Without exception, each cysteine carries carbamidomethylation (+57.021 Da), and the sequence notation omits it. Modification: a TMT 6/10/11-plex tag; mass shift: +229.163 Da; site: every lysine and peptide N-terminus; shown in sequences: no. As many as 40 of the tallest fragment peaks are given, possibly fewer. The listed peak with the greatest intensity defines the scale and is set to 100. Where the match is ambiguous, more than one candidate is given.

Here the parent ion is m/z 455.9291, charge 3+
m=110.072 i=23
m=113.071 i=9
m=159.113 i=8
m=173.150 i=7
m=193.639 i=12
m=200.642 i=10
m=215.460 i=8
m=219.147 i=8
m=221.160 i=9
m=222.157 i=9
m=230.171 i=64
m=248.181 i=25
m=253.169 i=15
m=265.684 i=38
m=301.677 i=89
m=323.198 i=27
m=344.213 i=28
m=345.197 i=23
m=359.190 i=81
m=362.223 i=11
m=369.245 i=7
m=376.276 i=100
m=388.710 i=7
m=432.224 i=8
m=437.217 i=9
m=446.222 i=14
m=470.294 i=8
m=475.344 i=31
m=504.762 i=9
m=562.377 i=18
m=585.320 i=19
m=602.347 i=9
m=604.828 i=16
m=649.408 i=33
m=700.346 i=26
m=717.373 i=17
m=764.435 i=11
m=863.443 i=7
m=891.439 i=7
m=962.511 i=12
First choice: RTDDSSVK (0.99)
PTMs: only the fixed ones; Chemical formula: C51[13C]8H102N14[15N]2O20; Calculated monoisotopic mass: 1364.7665 Da; Mass error: -0.8 ppm; Matched intensity: 64%; Bond coverage: 6 of 7; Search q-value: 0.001; Protein match: Protein transport protein SEC23 (pfsec23, Q8IB60); Protein positions: 42-49; Protein's organism: Plasmodium falciparum; Neutral mass: 1364.765 Da; Residues the ladder does not order: T2-D3
Fragment ions: b1(2+) 193.639, intact tag 230.171, b3(2+) 301.677, b4(2+) 359.190, y1 376.276, b6-H2O(2+) 437.217, b6(2+) 446.222, b2-NH3 470.294, y2 475.344, y3 562.377, b3-NH3 585.320, b3 602.347, y4 649.408, b4-NH3 700.346, b4 717.373, y5 764.435, a6 863.443, b6 891.439

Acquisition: Organism of origin: Plasmodium falciparum. Sample conditions: run type: fraction series; material: live cells; treatment: SC83288 dose series and vehicle (DMSO); thermal challenge temperature: 37 °C; TMT channels: 10-point SC83288 concentration range and DMSO; fraction: 8. The peptides result from digestion with trypsin. The instrument in this experiment was Q Exactive; ions were fragmented by HCD.